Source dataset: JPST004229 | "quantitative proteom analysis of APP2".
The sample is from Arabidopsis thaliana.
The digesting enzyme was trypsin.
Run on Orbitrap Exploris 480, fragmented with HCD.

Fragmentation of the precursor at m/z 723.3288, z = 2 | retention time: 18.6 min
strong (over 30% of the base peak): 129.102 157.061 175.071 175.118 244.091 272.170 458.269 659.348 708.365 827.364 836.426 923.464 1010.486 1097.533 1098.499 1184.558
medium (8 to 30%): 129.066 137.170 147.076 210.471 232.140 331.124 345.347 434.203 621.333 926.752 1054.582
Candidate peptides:
1. SSSSSSSQSYSVPR - very strong
Modified residues: none; Mass error: +0.0 ppm; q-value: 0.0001; Observed mass: 1444.643 Da; Residues whose order the peaks leave open: S11-V12
Peak identities:
a2: 147.08
b2-H2O: 157.06
b2: 175.07
y1: 175.12
b3-H2O: 244.09
y2: 272.17
b4-H2O: 331.12
y4: 458.27
y5: 621.33
y6: 708.37
y7: 836.43
y8: 923.46
y9: 1010.49
y10: 1097.53
y11: 1184.56